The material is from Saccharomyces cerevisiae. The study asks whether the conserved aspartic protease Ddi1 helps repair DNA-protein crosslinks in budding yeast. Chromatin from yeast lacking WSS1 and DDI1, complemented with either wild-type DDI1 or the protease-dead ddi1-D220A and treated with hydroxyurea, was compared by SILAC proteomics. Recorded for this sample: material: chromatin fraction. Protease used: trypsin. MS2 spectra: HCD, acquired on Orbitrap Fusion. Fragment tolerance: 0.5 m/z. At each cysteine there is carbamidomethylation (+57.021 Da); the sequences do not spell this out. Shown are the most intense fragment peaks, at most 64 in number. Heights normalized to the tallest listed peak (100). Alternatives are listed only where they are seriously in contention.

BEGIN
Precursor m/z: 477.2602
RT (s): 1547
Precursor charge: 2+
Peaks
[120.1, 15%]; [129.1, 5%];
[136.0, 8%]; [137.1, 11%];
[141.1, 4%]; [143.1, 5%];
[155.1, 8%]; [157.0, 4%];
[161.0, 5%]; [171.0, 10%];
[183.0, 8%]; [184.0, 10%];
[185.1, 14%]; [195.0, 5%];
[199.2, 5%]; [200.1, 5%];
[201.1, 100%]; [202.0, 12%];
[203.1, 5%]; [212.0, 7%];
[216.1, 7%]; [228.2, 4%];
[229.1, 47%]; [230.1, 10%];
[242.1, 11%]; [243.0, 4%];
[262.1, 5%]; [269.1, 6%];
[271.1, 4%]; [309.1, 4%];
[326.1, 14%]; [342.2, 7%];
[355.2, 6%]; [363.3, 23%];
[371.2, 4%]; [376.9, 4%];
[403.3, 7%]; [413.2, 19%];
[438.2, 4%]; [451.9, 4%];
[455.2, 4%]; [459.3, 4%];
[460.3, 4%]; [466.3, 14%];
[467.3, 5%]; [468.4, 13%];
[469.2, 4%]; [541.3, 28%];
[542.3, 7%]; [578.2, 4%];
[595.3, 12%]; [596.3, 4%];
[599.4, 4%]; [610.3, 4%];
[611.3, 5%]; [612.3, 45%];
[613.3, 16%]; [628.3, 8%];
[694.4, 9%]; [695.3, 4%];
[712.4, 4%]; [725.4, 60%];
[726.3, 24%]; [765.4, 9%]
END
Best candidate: DLLASQGNK[Label:13C(6)15N(2)] [0.99]
Monoisotopic mass: 952.5069 Da | Precursor mass error: -1.1 ppm | Bonds covered: 6 of 8 | Protein: Glycerol 2-dehydrogenase (NADP(+)) (GCY1, P14065) | Taxon: Saccharomyces cerevisiae
Peak annotations: y1-H2O = 137.1 | y1 = 155.1 | a2 = 201.1 | b2 = 229.1 | y2 = 269.1 | y3-NH3 = 309.1 | y3 = 326.1 | b3 = 342.2 | y7^2 = 363.3 | b4 = 413.2 | parent-H2O^2 = 468.4 | y5 = 541.3 | y5 iso1 = 542.3 | y6-NH3 = 595.3 | y6-NH3 iso1 = 596.3 | b6-H2O = 610.3 | b6-NH3 = 611.3 | y6 = 612.3 | y6 iso1 = 613.3 | b6 = 628.3 | y7 = 725.4 | y7 iso1 = 726.3